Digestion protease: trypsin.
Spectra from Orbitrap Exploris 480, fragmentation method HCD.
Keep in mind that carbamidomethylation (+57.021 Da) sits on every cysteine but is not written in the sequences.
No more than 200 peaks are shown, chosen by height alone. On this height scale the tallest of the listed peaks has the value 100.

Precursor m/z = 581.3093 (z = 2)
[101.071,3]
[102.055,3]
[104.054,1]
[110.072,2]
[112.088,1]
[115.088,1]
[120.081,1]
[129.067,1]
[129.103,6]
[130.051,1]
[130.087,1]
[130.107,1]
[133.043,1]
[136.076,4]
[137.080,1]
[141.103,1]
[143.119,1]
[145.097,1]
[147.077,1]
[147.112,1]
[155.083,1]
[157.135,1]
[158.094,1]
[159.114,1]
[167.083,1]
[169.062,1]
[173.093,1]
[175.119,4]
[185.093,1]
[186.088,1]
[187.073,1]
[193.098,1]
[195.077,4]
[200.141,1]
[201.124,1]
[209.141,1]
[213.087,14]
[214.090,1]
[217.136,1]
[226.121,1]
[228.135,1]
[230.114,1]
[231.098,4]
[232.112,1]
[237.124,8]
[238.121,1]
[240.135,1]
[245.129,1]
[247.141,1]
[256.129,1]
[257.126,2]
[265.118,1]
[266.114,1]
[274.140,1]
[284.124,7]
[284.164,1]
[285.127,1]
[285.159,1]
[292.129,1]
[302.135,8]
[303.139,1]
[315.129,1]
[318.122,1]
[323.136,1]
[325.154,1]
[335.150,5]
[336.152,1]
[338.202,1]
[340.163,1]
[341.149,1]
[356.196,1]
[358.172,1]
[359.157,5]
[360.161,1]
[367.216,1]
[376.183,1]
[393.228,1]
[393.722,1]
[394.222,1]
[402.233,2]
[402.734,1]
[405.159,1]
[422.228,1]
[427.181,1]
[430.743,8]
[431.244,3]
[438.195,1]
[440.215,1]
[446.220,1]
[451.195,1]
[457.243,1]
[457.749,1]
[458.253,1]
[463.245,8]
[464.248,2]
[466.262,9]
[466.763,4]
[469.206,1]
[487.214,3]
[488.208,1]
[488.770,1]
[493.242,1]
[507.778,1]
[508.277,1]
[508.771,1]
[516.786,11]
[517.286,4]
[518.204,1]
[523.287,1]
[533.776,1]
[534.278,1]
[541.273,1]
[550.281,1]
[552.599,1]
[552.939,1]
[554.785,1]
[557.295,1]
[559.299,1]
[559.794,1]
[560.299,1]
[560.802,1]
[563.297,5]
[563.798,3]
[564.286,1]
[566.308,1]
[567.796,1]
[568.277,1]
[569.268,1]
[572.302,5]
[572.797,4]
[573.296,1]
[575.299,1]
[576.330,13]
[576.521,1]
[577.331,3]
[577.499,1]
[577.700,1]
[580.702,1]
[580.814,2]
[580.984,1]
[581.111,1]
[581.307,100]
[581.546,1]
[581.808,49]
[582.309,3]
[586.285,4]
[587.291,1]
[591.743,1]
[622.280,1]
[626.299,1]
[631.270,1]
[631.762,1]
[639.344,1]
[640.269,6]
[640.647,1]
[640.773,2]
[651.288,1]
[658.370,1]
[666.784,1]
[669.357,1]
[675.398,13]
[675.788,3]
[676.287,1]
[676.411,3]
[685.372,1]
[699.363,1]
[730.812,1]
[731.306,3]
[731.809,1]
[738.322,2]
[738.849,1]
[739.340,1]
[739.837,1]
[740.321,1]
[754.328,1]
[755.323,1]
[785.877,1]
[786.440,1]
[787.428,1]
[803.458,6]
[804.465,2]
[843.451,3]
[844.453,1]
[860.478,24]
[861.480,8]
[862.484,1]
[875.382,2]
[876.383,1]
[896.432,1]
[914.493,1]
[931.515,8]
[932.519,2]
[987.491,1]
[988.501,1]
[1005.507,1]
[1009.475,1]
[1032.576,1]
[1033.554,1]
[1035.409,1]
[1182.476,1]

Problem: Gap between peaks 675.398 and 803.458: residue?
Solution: The residue mass of glutamine (Q) is 128.059, which matches the gap of 128.060.

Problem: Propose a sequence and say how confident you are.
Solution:
1. [+42.0106]-STAGQVIKCR: 99%

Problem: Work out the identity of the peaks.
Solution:
| m/z | ion |
|---|---|
| 101.07 | imm Q |
| 102.06 | a(1) |
| 112.09 | imm R-NH3 |
| 129.07 | int. AG |
| 130.05 | b(1) |
| 133.04 | imm C(cam) |
| 145.10 | int. TA-CO |
| 155.08 | int. TA-H2O |
| 158.09 | y(1)-NH3 |
| 173.09 | int. TA |
| 175.12 | y(1) |
| 186.09 | int. GQ |
| 200.14 | int. QV-CO |
| 213.09 | b(2)-H2O |
| 214.09 | b(2)-H2O M+1 |
| 228.14 | int. QV |
| 230.11 | int. TAG |
| 231.10 | b(2) |
| 257.13 | int. AGQ |
| 274.14 | a(3) |
| 284.12 | b(3)-H2O |
| 285.13 | b(3)-H2O M+1 |
| 285.16 | int. GQV |
| 302.14 | b(3) |
| 303.14 | b(3) M+1 |
| 318.12 | y(2)-NH3 |
| 335.15 | y(2) |
| 336.15 | y(2) M+1 |
| 338.20 | y(5)++ |
| 341.15 | b(4)-H2O |
| 356.20 | int. AGQV |
| 358.17 | int. TAGQ |
| 359.16 | b(4) |
| 360.16 | b(4) M+1 |
| 393.72 | y(6)-NH3++ |
| 394.22 | y(6)-NH3++ M+1 |
| 402.23 | y(6)++ |
| 402.73 | y(6)++ M+1 |
| 422.23 | y(7)-NH3++ |
| 430.74 | y(7)++ |
| 431.24 | y(7)++ M+1 |
| 446.22 | y(3)-NH3 |
| 457.75 | y(8)-NH3++ |
| 458.25 | y(8)-NH3++ M+1 |
| 463.25 | y(3) |
| 464.25 | y(3) M+1 |
| 466.26 | y(8)++ |
| 466.76 | y(8)++ M+1 |
| 469.21 | b(5)-H2O |
| 487.21 | b(5) |
| 507.78 | y(9)-H2O++ |
| 508.28 | y(9)-NH3++ |
| 516.79 | y(9)++ |
| 517.29 | y(9)++ M+1 |
| 559.30 | y(4)-NH3 |
| 568.28 | b(6)-H2O |
| 572.30 | precursor-H2O++ |
| 576.33 | y(4) |
| 577.33 | y(4) M+1 |
| 581.31 | precursor++ |
| 581.81 | precursor++ M+1 |
| 582.31 | precursor++ M+2 |
| 586.29 | b(6) |
| 587.29 | b(6) M+1 |
| 658.37 | y(5)-NH3 |
| 675.40 | y(5) |
| 699.36 | b(7) |
| 803.46 | y(6) |
| 804.47 | y(6) M+1 |
| 843.45 | y(7)-NH3 |
| 844.45 | y(7)-NH3 M+1 |
| 860.48 | y(7) |
| 861.48 | y(7) M+1 |
| 862.48 | y(7) M+2 |
| 914.49 | y(8)-NH3 |
| 931.52 | y(8) |
| 932.52 | y(8) M+1 |
| 987.49 | b(9) |
| 988.50 | b(9) M+1 |
Probably mixed in: TYQAPFCHSTQCSR (3+), giving b(2) 265.12, y(5) 651.29, y(6) 738.32, y(7) 875.38, y(8) 1035.41, y(9) 1182.48